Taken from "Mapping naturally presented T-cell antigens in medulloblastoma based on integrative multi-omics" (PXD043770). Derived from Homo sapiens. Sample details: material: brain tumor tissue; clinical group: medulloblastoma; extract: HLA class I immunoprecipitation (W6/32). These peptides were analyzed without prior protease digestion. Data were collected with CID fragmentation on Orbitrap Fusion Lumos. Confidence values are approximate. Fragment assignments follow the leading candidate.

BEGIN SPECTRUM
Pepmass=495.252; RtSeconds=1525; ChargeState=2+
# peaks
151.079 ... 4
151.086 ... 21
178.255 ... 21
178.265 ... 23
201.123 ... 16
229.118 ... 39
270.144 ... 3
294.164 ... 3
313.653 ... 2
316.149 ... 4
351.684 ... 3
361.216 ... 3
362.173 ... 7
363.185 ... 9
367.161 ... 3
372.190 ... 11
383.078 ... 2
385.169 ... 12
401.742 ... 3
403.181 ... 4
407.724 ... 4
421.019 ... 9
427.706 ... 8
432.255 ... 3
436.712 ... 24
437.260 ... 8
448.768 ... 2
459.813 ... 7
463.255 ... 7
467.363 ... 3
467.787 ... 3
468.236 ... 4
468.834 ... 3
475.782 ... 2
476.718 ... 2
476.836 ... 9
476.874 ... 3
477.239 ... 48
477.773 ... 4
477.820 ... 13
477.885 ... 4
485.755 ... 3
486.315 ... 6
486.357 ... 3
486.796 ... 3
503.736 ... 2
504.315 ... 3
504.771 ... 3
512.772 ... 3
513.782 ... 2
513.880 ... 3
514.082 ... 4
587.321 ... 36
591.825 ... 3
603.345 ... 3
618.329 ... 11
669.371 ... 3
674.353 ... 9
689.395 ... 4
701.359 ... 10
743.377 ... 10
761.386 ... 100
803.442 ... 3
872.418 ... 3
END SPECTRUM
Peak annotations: 362.173 (y3); 587.321 (y5); 294.164 (y5^2); 674.353 (y6); 761.386 (y7); 229.118 (b2); 316.149 (b3); 403.181 (b4); 872.418 (b8); 436.712 (b8^2); 743.377 (y7-H2O); 372.190 (y7-H2O^2); 385.169 (b4-H2O); 427.706 (b8-H2O^2); 201.123 (a2); 463.255 (p-CH4SO^2)
Putative IDs: {"VESSPKPM[Oxidation]V": "98%"}
Formula: C42H72N10O15S; Calculated mass: 988.4899 Da; Intensity explained: 49%; Bonds covered: 5 of 8; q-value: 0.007; Protein's organism: Homo sapiens; Precursor neutral mass: 988.489 Da